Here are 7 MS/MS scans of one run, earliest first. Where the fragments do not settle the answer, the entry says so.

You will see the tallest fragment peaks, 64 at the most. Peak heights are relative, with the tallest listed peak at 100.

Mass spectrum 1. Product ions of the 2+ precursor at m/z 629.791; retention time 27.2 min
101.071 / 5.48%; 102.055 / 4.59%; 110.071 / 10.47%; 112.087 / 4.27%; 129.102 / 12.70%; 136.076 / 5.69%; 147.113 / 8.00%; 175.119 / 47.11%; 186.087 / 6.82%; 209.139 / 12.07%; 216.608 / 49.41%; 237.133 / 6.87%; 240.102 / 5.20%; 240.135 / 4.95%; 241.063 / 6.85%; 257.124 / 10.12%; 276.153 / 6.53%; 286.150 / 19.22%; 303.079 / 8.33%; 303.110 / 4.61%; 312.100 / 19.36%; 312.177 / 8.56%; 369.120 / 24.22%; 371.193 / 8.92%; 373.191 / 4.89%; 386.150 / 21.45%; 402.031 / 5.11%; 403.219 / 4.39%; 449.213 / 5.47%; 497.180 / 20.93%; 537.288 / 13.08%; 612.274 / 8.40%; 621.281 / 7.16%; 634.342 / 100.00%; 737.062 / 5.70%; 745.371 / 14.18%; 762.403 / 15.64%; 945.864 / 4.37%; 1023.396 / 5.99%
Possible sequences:
  C(pyrocam)PAGQQPPQHR: 75%
  another sequence or form: 25%
Measured neutral mass: 1257.567 Da
Peak labels:
ion	m/z
y5	634.342
y1	175.119
b4	369.120
b5	497.180
b3	312.100
y6	762.403
y6-NH3	745.371
y4	537.288
Imm-H	110.071
internal QQ	257.124
y2	312.177
precursor-NH3²⁺	621.281
b2	241.063
internal GQ	186.087
Imm-Q	101.071
y6-NH3²⁺	373.191
Imm-R-NH3	112.087

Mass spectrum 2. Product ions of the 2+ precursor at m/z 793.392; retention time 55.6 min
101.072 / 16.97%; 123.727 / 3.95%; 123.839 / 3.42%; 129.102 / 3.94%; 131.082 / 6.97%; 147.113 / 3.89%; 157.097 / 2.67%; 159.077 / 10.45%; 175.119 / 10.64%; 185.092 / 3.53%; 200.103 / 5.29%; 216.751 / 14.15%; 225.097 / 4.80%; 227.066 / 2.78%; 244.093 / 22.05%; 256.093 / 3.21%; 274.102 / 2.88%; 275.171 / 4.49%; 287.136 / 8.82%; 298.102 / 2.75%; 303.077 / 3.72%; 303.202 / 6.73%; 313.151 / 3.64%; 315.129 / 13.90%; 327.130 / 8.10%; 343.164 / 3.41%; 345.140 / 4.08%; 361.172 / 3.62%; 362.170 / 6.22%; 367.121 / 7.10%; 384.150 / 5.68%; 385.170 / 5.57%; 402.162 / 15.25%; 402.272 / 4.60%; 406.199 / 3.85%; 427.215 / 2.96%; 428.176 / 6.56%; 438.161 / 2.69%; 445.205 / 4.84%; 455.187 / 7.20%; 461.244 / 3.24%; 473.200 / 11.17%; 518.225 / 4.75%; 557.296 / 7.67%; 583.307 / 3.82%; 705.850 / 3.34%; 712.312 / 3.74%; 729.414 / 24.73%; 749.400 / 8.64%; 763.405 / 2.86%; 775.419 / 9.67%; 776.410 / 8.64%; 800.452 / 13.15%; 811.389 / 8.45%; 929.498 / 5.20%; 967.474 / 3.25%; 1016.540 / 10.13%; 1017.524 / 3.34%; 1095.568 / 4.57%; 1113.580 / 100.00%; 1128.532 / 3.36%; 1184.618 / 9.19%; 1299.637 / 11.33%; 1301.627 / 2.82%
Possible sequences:
  SAQDAPSEAPTEVGVK: 99%
Organism: Homo sapiens; Measured neutral mass: 1584.769 Da; Peptide ends: one end was not made by the enzyme
Peak labels:
ion	m/z
y11	1113.580
y7	729.414
internal QD	244.093
Imm-Q	101.072
b4	402.162
internal AQD	315.129
y8	800.452
y13	1299.637
b5	473.200
b2	159.077
y12	1184.618
b3	287.136
y11²⁺	557.296
b5-H2O	455.187
a2	131.082
y3	303.202
b4-H2O	384.150
internal APSE	385.170
internal AQ	200.103
y9	929.498
a5	445.205
y4	402.272
y11-H2O	1095.568
y1-H2O	129.102
y1	147.113
internal PTEVGV	583.307
internal PS	185.092
y14-NH3²⁺	705.850
internal VG	157.097

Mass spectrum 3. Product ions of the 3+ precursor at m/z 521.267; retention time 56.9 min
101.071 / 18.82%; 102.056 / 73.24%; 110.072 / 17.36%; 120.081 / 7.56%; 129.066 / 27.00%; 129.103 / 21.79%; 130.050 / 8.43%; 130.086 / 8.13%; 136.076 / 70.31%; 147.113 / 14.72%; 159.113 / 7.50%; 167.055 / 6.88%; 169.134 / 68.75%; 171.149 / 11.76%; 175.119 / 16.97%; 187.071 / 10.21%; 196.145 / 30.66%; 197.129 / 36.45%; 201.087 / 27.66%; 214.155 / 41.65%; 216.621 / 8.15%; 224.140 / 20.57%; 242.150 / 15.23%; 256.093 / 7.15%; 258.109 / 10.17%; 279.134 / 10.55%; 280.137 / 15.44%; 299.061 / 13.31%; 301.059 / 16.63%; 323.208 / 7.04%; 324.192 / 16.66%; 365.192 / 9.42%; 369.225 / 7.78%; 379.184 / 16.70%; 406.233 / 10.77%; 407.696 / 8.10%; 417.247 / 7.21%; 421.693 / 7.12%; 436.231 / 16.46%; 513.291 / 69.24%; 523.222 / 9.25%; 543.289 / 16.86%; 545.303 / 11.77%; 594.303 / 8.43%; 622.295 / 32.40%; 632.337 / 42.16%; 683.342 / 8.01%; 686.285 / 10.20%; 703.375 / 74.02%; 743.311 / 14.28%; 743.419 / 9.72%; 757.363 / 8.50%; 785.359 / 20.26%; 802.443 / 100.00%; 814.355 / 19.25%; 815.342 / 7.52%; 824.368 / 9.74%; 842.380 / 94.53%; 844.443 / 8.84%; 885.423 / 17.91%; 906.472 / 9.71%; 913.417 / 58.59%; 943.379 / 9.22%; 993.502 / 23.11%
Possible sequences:
  PVGESVSYSIHSTAK: 90%
Organism: Homo sapiens; Measured neutral mass: 1560.779 Da; Peptide ends: one end was not made by the enzyme
Peak labels:
ion	m/z
Imm-E	102.056
Imm-Y	136.076
a2	169.134
b2	197.129
b12²⁺	622.295
y9	993.502
y1-H2O	129.103
Imm-H	110.072
y5	543.289
y1	147.113
y4	406.233
y8	906.472
y1-NH3	130.086
y13²⁺	683.342

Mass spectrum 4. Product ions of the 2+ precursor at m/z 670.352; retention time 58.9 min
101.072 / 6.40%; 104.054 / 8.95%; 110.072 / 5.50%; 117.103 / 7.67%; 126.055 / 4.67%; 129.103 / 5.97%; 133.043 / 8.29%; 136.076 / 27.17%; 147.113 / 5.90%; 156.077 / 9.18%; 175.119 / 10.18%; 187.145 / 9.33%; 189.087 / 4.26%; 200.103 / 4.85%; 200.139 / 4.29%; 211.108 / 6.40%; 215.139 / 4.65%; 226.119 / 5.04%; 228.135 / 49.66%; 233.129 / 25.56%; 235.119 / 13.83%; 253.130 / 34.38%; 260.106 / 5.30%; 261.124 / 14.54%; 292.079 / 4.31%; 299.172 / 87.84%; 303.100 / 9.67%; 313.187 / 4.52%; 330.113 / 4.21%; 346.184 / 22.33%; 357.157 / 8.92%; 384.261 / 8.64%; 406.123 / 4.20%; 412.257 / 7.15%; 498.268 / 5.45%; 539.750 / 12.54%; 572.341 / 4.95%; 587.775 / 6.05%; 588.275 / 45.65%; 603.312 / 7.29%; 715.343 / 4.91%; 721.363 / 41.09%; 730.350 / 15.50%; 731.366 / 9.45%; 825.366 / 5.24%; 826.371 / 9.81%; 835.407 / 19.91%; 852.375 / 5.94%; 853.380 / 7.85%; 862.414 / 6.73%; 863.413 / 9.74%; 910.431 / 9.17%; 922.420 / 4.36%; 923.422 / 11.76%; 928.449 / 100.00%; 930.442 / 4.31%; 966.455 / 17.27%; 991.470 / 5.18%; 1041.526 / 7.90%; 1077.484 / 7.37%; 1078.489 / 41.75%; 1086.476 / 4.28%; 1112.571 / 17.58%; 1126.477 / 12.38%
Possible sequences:
  VQALPTPATN(deam)GNR: 95%
Organism: Homo sapiens; Measured neutral mass: 1338.689 Da
Peak labels:
ion	m/z
y9	928.449
b3	299.172
b2	228.135
y3	346.184
y11	1112.571
y7	730.350
y1	175.119
y9-H2O	910.431
a4	384.261
y10	1041.526
b4	412.257
Imm-Q	101.072
b2-NH3	211.108
internal QAL	313.187
a2	200.139

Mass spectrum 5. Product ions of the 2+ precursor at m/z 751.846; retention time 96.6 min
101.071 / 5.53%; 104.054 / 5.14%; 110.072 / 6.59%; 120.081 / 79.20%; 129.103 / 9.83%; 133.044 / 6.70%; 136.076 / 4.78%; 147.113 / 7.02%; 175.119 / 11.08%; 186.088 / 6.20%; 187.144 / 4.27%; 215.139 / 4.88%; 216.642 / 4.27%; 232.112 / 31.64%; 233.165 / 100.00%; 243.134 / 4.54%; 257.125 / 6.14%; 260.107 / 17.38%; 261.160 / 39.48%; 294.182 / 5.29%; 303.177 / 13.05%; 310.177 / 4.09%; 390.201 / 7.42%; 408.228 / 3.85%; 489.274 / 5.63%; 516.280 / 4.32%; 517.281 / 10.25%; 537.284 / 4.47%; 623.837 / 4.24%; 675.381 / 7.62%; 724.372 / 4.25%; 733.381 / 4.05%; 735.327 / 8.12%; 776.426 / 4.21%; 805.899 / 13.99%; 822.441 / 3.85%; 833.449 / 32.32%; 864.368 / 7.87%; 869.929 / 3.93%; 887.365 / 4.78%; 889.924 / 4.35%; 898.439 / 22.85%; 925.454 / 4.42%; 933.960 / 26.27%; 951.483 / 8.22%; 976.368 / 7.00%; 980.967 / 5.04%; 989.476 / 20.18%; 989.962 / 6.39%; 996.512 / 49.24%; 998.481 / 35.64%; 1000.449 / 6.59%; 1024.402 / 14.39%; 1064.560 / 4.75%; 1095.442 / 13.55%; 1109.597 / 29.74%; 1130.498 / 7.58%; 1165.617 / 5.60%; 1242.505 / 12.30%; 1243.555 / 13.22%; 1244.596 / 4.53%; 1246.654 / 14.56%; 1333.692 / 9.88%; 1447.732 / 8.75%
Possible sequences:
  C(cam)VINNQEMGFYK: 50%
  another sequence or form: 50%
Measured neutral mass: 1501.677 Da
Peak labels:
ion	m/z
Imm-F	120.081
a2	232.112
b2	260.107
y1-H2O	129.103
y9	1130.498
y1	147.113
a1	133.044
Imm-Q	101.071
Imm-M	104.054
Imm-Y	136.076
y2	310.177

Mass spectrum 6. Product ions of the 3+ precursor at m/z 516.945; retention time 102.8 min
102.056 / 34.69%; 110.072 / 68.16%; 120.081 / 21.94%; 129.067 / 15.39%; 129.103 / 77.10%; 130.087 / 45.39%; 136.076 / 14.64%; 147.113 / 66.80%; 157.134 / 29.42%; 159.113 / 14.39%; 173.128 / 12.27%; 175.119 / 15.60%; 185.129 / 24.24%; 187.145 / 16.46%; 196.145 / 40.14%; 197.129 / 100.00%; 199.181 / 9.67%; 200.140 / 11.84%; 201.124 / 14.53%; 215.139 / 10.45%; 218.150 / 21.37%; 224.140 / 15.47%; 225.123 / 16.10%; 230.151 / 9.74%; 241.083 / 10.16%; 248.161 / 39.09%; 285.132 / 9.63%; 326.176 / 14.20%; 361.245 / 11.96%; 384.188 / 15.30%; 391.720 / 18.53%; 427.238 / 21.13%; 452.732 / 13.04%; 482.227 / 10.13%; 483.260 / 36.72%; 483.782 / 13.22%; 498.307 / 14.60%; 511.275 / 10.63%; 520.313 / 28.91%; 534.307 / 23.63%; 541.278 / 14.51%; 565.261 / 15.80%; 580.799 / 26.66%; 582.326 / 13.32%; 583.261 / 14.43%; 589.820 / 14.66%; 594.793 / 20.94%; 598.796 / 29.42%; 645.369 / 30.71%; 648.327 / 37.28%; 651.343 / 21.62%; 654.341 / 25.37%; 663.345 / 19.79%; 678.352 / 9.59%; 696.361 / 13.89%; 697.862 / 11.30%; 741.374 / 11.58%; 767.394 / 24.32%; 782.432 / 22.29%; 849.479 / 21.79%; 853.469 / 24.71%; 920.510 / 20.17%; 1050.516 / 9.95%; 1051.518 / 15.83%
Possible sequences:
  QIEE(-h2o)TLAHFHLTK: 65%
  QIEET(-h2o)LAHFHLTK: 15%
  QIE(-h2o)ETLAHFHLTK: 5%
Organism: Homo sapiens; Measured neutral mass: 1547.813 Da
Peak labels (best match):
ion	m/z
internal TL-H2O	197.129
y1-H2O	129.103
Imm-H	110.072
y1	147.113
y1-NH3	130.087
y2	248.161
Imm-E	102.056
y5	645.369
internal LA-CO	157.134
y11²⁺	654.341
y7	853.469
b7	767.394
internal LA	185.129
y9²⁺	534.307
y6	782.432
Imm-F	120.081
b11²⁺	651.343
y7²⁺	427.238
b10²⁺	594.793
y6²⁺	391.720
internal TL-CO	187.145
b2-NH3	225.123
b9	1051.518
b5-H2O	565.261
b2-H2O	224.140
y10²⁺	589.820
y4	498.307
b6	696.361
y8²⁺	483.782
b8²⁺	452.732
y3	361.245
precursor-NH3³⁺	511.275
internal TL	215.139
internal EE(-h2o)	241.083
b4	482.227
y2-H2O	230.151
b6-H2O	678.352

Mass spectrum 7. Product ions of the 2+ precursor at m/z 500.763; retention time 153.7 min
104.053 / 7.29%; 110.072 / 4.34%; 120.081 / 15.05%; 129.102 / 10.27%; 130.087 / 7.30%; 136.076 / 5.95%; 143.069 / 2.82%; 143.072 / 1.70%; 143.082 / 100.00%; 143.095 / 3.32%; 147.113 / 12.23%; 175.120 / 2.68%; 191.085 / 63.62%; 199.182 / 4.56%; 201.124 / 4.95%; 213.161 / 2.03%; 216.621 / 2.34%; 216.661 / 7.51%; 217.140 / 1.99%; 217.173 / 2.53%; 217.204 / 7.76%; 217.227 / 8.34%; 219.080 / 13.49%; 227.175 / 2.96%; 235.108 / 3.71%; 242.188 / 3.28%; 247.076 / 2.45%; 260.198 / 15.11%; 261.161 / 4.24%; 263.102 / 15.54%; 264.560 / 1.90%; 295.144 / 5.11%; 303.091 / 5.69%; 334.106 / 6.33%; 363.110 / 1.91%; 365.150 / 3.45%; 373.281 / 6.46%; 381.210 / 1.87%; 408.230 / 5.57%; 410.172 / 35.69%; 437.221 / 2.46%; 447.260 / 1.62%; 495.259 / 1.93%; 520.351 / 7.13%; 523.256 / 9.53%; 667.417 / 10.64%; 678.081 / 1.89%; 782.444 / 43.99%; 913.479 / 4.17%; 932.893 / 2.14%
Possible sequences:
  SMDFFLLK: 99%
Organism: Homo sapiens; Measured neutral mass: 999.511 Da; Peptide ends: one end was not made by the enzyme
Peak labels:
ion	m/z
a2	191.085
y6	782.444
internal DFF	410.172
internal DF	263.102
y2	260.198
Imm-F	120.081
b2	219.080
y1	147.113
y5	667.417
y1-H2O	129.102
internal DFFL	523.256
y1-NH3	130.087
Imm-M	104.053
y4	520.351
y3	373.281
b3	334.106
internal FFL	408.230
internal FF	295.144
internal LL-CO	199.182
internal FL	261.161
y7	913.479
internal DF-CO	235.108
y2-H2O	242.188
internal LL	227.175
internal MD	247.076

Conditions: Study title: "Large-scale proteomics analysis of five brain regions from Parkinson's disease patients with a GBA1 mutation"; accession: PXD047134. The specimen is from Homo sapiens. Recorded for this sample: material: brain tissue; clinical group: idiopathic Parkinson's disease. enzyme=trypsin. Peptides were fragmented with HCD and the spectra were recorded on Q Exactive HF.